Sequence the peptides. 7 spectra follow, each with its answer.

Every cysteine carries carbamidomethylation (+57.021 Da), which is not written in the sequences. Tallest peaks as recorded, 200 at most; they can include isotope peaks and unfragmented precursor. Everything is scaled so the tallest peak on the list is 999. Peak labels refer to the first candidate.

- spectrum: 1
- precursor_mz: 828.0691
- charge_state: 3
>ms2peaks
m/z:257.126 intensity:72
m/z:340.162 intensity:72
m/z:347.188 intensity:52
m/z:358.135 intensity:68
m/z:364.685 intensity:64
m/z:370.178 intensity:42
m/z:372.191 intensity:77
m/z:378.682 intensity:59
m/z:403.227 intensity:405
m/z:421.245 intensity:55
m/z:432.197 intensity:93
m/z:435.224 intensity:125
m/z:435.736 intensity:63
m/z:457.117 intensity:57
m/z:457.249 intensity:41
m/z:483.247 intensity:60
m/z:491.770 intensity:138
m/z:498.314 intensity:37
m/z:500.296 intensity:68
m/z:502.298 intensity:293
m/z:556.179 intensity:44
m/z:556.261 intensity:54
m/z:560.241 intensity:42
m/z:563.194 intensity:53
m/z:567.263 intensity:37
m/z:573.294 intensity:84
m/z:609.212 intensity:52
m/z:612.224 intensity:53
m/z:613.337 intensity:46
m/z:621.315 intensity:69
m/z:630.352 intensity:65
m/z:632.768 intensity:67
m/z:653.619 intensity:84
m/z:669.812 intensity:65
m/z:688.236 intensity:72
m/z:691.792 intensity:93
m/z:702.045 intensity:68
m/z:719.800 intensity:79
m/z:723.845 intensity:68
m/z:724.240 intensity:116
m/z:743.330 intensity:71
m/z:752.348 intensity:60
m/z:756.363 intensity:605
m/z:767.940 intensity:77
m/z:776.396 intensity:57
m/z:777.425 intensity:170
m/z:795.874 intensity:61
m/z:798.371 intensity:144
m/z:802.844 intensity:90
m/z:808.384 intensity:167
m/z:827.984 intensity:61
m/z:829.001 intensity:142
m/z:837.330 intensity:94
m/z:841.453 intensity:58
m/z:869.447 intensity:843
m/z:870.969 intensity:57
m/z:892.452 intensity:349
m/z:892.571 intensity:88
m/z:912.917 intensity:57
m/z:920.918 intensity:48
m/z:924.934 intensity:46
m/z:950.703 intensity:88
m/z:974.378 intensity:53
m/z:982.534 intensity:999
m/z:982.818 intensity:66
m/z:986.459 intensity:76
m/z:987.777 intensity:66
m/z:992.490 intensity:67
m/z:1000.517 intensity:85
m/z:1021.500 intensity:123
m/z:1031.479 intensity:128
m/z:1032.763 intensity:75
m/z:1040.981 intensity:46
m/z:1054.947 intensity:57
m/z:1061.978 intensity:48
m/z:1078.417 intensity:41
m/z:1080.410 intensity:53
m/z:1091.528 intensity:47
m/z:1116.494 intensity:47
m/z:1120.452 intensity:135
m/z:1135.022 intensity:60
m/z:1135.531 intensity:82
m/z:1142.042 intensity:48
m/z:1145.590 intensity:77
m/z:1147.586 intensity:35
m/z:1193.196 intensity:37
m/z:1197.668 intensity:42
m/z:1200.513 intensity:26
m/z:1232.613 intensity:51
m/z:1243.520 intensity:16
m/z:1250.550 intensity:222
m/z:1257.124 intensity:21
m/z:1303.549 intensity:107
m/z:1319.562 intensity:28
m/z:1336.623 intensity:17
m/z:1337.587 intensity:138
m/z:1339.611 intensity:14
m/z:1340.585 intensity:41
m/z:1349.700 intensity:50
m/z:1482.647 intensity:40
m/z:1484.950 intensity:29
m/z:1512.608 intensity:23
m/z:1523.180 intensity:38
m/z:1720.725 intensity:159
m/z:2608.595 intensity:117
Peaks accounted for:
ion	m/z
int GQA	257.126
int NNE	358.135
b7-NH3++	370.178
b7++	378.682
y4+	403.227
b8++	435.224
b9-NH3++	483.247
b9++	491.770
y5+	502.298
b10++	573.294
y6-NH3+	613.337
y6+	630.352
b7+	756.363
y7+	777.425
y14-NH3++	798.371
a8+	841.453
b8+	869.447
y8+	892.452
b9+	982.534
y9+	1021.500
b18-NH3++	1031.479
b10+	1145.590
b11+	1232.613
y12-NH3+	1319.562
y12+	1336.623
y13-NH3+	1482.647
Matches:
* TSRPENAIIYSNNEDFQVGQAK selected as M+1 (0.90)
Calculated mass: 2480.1932 Da; Order taken from the database: T1-A7, G19-K22

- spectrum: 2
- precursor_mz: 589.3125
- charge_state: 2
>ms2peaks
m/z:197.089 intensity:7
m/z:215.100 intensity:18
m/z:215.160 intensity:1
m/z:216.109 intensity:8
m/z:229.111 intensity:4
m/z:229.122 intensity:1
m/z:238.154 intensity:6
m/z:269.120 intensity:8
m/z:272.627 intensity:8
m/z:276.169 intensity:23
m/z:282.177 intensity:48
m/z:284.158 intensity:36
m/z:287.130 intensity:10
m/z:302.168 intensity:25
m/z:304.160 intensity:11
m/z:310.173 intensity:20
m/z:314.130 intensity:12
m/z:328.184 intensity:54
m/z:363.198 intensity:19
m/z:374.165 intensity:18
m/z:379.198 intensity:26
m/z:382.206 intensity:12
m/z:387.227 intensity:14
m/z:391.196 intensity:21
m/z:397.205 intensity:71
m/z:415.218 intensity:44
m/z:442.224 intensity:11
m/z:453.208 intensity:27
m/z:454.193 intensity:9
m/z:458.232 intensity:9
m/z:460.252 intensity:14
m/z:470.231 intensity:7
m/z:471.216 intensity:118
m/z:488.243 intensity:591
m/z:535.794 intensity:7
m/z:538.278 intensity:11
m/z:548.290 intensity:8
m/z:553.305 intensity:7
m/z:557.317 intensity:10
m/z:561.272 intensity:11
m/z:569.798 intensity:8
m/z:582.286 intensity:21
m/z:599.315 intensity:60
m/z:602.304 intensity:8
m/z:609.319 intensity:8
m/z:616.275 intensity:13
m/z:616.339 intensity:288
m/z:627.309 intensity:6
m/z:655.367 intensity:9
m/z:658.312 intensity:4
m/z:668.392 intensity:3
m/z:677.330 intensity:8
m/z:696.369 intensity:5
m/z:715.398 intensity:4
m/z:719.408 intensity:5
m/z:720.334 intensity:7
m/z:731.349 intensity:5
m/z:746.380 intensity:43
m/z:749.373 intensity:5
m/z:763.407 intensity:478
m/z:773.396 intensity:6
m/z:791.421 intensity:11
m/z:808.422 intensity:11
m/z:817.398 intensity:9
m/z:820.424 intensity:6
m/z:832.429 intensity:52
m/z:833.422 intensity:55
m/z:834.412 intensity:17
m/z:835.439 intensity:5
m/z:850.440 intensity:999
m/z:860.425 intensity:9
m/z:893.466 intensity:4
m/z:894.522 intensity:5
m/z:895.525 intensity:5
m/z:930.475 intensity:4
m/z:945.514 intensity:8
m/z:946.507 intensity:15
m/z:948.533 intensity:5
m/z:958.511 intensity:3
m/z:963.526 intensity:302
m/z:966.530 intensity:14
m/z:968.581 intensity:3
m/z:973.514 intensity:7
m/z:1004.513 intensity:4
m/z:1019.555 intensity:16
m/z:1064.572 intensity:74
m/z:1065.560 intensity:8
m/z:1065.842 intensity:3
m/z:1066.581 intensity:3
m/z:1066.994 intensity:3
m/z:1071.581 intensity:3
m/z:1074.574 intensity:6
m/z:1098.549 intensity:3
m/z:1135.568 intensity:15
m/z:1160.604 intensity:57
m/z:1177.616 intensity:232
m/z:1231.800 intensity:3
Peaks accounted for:
ion	m/z
b2-H2O+	197.089
b2+	215.100
int FK	276.169
int TLS-H2O	284.158
y2-NH3+	287.130
int TLS	302.168
y2+	304.160
b3-H2O+	310.173
b3+	328.184
y3-NH3+	374.165
y6++	382.206
y3+	391.196
b4-H2O+	397.205
b4+	415.218
int KPSE	442.224
int SFKP	460.252
y4-H2O+	470.231
y4-NH3+	471.216
y4+	488.243
y5-NH3+	599.315
y5+	616.339
y6-NH3+	746.380
y6+	763.407
y7-H2O+	832.429
y7-NH3+	833.422
y7+	850.440
y8-H2O+	945.514
y8-NH3+	946.507
y8+	963.526
y9+	1064.572
p+	1177.616
Matches:
* [Acetyl]-ATLSFKPSER (0.99)
Calculated mass: 1176.6139 Da; Precursor mass error: -2.9 ppm; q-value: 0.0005; Organism: Mus musculus; Order taken from the database: E9-R10

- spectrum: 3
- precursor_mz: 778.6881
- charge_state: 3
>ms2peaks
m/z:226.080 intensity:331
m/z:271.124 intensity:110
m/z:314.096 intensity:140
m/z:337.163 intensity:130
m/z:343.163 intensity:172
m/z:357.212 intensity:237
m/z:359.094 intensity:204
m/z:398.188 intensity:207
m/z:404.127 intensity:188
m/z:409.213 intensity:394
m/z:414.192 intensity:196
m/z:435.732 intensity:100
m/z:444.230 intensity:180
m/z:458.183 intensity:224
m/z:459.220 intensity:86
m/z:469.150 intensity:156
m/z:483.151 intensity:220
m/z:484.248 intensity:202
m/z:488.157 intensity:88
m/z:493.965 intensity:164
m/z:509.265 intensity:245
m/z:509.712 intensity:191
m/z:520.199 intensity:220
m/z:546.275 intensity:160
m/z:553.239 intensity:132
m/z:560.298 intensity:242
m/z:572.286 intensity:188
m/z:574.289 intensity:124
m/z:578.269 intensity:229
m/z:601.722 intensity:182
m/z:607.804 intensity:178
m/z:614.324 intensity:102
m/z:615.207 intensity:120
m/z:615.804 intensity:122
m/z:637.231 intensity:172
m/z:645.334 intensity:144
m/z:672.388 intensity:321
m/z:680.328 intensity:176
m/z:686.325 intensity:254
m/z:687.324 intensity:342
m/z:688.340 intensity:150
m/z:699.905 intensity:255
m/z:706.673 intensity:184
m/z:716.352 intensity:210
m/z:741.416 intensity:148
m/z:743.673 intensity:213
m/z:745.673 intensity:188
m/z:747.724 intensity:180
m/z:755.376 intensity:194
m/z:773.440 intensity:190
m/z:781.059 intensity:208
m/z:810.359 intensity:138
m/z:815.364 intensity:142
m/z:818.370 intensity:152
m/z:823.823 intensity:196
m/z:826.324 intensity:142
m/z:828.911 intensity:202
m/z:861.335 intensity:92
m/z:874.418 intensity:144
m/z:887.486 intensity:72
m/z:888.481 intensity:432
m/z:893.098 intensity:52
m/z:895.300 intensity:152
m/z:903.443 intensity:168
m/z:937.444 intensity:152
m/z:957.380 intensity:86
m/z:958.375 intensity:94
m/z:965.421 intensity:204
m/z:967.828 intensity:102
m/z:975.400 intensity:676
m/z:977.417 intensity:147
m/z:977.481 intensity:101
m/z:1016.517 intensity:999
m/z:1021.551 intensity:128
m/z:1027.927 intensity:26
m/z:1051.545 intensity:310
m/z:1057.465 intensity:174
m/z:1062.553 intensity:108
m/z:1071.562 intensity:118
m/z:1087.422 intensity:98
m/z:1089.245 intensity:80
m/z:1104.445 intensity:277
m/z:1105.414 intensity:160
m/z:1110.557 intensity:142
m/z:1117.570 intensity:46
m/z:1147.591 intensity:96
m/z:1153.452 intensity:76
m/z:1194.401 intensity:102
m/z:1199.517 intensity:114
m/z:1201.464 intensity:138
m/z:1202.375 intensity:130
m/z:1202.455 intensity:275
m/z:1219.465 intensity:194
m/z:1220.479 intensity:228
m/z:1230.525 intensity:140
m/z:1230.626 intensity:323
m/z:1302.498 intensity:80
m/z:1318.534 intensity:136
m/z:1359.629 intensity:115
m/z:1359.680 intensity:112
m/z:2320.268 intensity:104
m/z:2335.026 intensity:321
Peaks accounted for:
ion	m/z
int NEV	343.163
y3+	409.213
b7-NH3++	435.732
y4+	572.286
y9-NH3++	601.722
b10++	615.804
b5+	672.388
b11++	680.328
y5+	686.325
b6+	773.440
y6+	815.364
b7+	887.486
y7-H2O+	957.380
y7-NH3+	958.375
y7+	975.400
b8+	1016.517
y8-NH3+	1087.422
y8+	1104.445
y9-H2O+	1201.464
y9-NH3+	1202.455
y9+	1219.465
y9+ 13C	1220.479
b10+	1230.626
y10+	1318.534
b11+	1359.680
Matches:
* KPWFLTNEVDECENYFSR (0.99)
Calculated mass: 2333.0423 Da; Precursor mass error: +0.1 ppm; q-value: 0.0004; Organism: Mus musculus; Order taken from the database: K1-L5, F16-R18

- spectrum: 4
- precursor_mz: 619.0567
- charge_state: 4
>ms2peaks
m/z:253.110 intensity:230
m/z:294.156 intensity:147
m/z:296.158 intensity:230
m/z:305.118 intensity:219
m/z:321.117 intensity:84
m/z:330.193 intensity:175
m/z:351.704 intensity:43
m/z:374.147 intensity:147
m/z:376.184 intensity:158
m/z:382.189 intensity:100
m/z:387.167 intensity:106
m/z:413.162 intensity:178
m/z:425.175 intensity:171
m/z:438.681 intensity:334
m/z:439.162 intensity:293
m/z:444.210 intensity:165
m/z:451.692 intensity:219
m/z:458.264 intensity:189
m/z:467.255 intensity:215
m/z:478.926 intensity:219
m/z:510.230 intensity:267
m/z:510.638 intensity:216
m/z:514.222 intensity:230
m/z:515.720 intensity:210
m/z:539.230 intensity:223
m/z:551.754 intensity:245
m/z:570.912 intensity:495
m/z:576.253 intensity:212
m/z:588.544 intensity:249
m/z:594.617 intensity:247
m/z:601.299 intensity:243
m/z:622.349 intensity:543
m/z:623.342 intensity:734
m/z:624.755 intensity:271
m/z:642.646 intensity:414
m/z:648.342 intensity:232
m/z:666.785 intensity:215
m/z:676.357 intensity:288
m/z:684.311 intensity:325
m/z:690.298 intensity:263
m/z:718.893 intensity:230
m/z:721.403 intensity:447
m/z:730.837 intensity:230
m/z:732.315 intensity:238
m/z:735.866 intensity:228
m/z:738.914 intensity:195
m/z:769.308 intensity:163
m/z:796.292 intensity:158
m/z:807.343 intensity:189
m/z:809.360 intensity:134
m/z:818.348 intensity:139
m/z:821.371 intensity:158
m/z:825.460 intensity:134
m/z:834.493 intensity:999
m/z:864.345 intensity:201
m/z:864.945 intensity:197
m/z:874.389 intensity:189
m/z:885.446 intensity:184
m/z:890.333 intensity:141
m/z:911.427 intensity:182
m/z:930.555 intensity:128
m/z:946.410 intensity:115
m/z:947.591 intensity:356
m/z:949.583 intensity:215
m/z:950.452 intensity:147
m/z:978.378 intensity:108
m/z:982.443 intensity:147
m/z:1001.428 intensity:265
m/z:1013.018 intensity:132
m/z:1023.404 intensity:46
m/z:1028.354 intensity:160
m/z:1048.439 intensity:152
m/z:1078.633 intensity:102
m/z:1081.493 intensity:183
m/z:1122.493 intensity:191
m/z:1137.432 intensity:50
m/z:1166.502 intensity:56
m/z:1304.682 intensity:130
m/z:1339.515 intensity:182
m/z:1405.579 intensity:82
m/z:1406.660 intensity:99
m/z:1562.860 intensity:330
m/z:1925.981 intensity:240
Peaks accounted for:
ion	m/z
y14+++	478.926
y6+	622.349
y7+	721.403
y16++	825.460
y8+	834.493
y9-NH3+	930.555
y9+	947.591
y10+	1078.633
y15+	1562.860
Matches:
* SNFTVDCSKAGNNMLLVGVHGPR (0.90)
Calculated mass: 2472.2002 Da; Precursor mass error: -1.0 ppm; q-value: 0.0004; Organism: Mus musculus; Order taken from the database: S1-C7, A10-N13, G18-R23

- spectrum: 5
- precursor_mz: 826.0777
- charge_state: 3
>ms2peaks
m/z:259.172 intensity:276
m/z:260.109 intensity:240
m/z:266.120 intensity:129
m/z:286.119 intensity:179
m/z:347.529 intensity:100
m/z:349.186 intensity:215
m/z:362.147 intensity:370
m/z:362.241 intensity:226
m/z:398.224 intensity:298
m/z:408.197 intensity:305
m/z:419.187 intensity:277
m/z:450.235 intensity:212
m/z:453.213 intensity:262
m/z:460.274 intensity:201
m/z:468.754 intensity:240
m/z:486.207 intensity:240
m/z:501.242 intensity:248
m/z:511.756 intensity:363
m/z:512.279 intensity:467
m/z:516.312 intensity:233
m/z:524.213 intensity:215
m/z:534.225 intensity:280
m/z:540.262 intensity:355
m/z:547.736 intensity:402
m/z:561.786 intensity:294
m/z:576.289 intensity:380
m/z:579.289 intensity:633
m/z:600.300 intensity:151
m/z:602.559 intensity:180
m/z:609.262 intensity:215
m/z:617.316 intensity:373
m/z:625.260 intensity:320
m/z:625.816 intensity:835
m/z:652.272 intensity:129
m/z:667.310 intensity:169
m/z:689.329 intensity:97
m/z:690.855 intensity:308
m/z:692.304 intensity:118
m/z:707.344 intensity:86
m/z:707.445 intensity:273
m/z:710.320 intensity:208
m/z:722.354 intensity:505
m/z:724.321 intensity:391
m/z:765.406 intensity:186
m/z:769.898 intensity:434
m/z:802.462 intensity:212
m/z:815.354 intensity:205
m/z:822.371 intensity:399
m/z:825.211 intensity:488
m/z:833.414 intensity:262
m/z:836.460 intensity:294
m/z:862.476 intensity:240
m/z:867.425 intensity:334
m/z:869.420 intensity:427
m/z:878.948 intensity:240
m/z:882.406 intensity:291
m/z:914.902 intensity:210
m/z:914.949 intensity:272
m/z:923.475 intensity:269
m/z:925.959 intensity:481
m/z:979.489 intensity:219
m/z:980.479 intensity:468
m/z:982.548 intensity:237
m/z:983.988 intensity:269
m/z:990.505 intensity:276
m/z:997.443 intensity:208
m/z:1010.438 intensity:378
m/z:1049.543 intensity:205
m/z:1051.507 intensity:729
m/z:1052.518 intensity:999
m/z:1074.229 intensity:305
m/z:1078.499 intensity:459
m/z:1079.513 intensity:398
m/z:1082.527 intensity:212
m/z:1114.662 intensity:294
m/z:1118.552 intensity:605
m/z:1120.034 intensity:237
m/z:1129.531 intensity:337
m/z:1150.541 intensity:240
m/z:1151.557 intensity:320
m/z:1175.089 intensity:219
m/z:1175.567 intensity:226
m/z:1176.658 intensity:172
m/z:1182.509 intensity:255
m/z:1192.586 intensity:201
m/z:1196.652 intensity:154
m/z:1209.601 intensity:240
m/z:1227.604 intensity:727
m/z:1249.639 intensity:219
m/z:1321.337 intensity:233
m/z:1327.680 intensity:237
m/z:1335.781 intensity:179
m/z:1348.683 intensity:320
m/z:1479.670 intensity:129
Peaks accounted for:
ion	m/z
y3+	349.186
int AHQA	408.197
b10++	540.262
y5+	609.262
y6+	722.354
y15++	867.425
y7+	869.420
y16-H2O++	914.949
b17-NH3++	925.959
y8-H2O+	979.489
y18++	1052.518
b11+	1150.541
y10-H2O+	1209.601
y10+	1227.604
b12+	1249.639
b13+	1348.683
Matches:
* GALMEQIAHQAVVMQFIMEMAK (0.90)
Calculated mass: 2475.2147 Da; Precursor mass error: -1.4 ppm; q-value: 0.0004; Organism: Mus musculus; Order taken from the database: G1-M4, E5-I7, A8-Q10, M14-Q15, M18-E19, M20-K22

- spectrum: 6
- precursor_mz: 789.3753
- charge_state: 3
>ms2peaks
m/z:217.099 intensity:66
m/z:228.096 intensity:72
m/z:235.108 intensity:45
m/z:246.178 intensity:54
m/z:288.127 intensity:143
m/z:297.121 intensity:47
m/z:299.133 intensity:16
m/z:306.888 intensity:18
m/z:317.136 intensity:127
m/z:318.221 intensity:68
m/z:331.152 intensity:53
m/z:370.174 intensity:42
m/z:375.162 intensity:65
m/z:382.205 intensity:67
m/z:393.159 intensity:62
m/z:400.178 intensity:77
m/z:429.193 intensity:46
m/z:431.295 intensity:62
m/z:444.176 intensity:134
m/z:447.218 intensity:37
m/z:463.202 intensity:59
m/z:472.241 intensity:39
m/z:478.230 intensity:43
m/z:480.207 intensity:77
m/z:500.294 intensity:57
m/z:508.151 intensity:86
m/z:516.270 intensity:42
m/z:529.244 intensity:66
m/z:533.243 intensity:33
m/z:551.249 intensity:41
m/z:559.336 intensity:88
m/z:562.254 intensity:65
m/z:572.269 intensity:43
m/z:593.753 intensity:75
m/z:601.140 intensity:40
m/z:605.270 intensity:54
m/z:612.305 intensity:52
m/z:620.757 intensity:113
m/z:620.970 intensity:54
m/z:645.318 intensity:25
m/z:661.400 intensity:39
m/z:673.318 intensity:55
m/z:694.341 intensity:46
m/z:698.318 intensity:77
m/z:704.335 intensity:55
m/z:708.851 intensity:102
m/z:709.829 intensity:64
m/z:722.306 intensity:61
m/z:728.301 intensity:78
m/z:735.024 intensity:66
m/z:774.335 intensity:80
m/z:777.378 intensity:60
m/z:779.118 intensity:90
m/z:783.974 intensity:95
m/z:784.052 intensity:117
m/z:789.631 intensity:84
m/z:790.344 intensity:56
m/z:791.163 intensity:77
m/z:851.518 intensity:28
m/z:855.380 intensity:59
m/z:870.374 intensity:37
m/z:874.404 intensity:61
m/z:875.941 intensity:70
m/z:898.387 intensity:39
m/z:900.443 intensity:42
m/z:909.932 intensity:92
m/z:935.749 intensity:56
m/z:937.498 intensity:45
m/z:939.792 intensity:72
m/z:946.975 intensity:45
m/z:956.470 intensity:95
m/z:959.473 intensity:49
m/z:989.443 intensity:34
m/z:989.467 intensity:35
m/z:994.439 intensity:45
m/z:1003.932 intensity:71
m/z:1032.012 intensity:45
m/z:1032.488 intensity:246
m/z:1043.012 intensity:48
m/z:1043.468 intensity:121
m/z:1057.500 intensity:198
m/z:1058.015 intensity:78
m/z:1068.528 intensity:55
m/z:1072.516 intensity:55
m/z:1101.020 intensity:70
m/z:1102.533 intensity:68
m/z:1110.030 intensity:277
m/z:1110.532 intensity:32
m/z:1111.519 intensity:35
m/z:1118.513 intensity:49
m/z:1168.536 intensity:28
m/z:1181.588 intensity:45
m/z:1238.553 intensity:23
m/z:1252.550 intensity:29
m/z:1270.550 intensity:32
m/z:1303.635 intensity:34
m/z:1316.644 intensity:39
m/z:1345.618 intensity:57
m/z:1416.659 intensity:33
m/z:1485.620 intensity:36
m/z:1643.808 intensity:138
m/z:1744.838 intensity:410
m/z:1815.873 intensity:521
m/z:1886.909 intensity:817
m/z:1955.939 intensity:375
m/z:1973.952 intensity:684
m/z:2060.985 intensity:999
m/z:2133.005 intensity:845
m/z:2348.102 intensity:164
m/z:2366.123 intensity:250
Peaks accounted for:
ion	m/z
b2-H2O+	217.099
b2+	235.108
y2+	246.178
b4-H2O+	375.162
b5+	480.207
b6-H2O+	533.243
b6+	551.249
y5+	559.336
y11++	673.318
y20-H2O++	1057.500
y20-NH3++	1058.015
y21-H2O++	1101.020
y21++	1110.030
y21++ 13C	1110.532
y11+	1345.618
y12+	1416.659
y14+	1643.808
y15+	1744.838
y16+	1815.873
y17+	1886.909
y18-H2O+	1955.939
y18+	1973.952
y19+	2060.985
p+	2366.123
Matches:
* FSASSAATQVACDHCLTEIAVK (0.99)
Calculated mass: 2365.1042 Da; Precursor mass error: -0.1 ppm; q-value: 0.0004; Organism: Mus musculus; Order taken from the database: Q9-V10, C12-T17, E18-A20, V21-K22

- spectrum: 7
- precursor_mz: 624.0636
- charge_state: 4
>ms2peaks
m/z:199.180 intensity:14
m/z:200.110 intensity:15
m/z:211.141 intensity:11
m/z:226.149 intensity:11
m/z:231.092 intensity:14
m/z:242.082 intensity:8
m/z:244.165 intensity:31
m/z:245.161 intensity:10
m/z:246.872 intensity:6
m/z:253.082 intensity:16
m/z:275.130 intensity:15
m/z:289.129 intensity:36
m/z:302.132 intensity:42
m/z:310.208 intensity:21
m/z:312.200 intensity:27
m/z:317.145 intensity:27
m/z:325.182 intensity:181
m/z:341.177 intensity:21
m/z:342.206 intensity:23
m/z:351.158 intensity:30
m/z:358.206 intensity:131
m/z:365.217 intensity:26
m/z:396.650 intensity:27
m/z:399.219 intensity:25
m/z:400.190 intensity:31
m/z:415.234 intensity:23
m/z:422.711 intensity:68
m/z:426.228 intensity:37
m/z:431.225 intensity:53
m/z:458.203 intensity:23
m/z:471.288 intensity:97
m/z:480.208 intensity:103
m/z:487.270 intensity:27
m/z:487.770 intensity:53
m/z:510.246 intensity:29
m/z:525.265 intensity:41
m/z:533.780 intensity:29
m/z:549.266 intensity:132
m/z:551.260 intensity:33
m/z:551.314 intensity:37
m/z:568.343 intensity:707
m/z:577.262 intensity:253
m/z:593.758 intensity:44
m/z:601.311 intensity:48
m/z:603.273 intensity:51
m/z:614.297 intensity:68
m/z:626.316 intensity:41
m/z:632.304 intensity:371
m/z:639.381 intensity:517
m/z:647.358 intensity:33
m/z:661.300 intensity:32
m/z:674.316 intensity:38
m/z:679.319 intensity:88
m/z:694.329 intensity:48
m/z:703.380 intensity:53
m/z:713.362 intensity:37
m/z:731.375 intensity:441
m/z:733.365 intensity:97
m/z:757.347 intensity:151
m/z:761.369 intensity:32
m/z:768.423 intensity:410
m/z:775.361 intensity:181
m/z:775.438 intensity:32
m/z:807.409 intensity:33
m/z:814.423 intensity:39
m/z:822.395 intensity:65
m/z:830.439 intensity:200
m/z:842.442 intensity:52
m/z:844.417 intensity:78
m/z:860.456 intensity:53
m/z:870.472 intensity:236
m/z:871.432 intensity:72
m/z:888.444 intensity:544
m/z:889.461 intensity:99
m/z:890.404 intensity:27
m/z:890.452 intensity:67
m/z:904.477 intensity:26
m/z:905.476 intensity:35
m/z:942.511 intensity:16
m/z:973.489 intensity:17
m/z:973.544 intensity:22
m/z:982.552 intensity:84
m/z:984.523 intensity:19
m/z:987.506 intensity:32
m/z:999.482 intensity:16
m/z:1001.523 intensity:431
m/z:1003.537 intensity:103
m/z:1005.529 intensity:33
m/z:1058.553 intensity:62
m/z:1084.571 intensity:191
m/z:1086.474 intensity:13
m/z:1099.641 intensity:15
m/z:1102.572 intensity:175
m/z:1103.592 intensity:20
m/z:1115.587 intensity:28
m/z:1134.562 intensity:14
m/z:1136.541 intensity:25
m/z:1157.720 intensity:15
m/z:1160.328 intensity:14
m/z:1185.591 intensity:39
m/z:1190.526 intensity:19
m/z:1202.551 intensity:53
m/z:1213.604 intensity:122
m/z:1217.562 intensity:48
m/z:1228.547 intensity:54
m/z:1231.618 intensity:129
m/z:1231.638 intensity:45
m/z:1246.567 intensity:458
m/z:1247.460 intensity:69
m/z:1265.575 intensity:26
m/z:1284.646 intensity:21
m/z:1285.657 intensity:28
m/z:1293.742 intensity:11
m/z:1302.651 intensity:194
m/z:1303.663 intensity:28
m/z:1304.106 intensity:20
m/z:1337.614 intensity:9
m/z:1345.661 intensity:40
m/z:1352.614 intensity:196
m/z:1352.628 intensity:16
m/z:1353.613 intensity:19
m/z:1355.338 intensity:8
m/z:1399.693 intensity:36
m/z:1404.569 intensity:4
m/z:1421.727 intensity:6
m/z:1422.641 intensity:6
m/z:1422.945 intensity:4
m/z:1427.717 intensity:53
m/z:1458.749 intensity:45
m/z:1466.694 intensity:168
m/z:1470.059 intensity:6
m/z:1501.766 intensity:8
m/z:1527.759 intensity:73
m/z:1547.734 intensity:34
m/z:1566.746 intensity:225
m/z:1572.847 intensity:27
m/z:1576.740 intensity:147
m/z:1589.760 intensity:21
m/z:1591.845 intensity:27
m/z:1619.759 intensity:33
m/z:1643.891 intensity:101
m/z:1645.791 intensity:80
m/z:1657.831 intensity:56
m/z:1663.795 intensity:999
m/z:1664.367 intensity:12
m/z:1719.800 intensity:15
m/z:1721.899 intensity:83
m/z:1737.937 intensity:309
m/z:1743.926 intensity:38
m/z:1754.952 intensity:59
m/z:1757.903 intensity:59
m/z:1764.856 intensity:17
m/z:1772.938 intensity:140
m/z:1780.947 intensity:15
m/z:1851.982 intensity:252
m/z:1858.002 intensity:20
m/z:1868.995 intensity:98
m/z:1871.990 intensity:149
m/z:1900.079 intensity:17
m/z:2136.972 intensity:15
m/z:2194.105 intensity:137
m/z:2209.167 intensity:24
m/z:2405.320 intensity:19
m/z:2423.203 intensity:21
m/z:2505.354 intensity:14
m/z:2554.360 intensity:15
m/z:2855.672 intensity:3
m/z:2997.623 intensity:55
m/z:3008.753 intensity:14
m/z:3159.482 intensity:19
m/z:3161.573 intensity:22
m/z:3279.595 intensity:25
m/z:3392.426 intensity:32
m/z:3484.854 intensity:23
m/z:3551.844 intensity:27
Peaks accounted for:
ion	m/z
y2+	244.165
int PTLS	399.219
y4+	551.260
b6-H2O+	614.297
b6+	632.304
y5+	679.319
a7+	703.380
b7-H2O+	713.362
b7+	731.375
y13-NH3++	775.361
y6+	807.409
b8+	830.439
y9+	1136.541
y10+	1265.575
y11+	1352.614
y11+ 13C	1353.613
y13+	1566.746
y14-H2O+	1645.791
y14+	1663.795
Matches:
* KGESVMVVPTLSEEEAKQCFPK (0.90)
Calculated mass: 2492.2291 Da; Precursor mass error: -1.5 ppm; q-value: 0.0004; Organism: Mus musculus; Order taken from the database: K1-M6, T10-L11, E14-A16, C19-F20, P21-K22

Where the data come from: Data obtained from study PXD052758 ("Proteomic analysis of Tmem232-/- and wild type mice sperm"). This one is from Mus musculus. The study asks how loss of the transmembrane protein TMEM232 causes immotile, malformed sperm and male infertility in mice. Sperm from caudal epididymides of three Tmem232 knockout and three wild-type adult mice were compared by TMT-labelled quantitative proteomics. Digestion: trypsin. Note that the instrument was timsTOF Pro. These are deconvoluted peaks, so an ion of higher charge, the precursor included, can appear at its 1+ m/z.